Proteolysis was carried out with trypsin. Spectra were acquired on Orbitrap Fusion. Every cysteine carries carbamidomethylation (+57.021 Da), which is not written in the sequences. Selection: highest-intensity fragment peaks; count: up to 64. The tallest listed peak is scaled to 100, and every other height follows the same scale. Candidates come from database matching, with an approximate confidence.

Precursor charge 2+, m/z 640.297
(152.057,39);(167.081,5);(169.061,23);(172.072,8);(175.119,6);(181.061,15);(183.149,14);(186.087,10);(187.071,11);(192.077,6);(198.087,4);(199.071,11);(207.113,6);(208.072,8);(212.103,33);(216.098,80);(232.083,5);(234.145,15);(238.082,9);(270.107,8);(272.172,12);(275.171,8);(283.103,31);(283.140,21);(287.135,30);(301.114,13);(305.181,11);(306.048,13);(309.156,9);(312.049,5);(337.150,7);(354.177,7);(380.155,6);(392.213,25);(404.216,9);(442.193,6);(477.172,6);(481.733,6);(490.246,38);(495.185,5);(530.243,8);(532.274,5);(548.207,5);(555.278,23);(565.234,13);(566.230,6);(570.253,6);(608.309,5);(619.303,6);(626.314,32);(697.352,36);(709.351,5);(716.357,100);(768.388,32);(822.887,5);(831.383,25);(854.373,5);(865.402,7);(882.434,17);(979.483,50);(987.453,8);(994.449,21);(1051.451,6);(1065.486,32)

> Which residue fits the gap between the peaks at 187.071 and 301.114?
The residue matching the gap of 114.043 is asparagine (N), residue mass 114.043.

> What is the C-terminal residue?
The residue is lysine (K).

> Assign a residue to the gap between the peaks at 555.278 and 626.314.
The separation is 71.036, consistent with alanine (A) at residue mass 71.037.

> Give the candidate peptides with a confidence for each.
EGNPNAAAYSASK
Confidence in the match: near certain

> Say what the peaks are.
979.483 (y10), 490.246 (y10++), 697.352 (y7), 768.388 (y8), 626.314 (y6), 283.103 (b3-H2O), 392.213 (y4), 169.061 (b2-H2O), 555.278 (y5), 283.140 (PNA internal), 882.434 (y9), 234.145 (y2), 565.234 (b6-H2O), 301.114 (b3), 305.181 (y3), 187.071 (b2), 354.177 (PNAA internal), 865.402 (y9-NH3), 481.733 (y10-NH3++), 380.155 (b4-H2O), 608.309 (y6-H2O), 495.185 (b5-NH3)

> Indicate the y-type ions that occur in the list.
y2, y3, y4, y5, y6, y7, y8, y9 and y10.

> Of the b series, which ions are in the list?
b2 and b3.

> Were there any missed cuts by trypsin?
No, none.

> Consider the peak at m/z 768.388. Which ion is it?
The peak at m/z 768.388 is the ion y8, which here means the last 8 residues (AAAYSASK), charge 1+.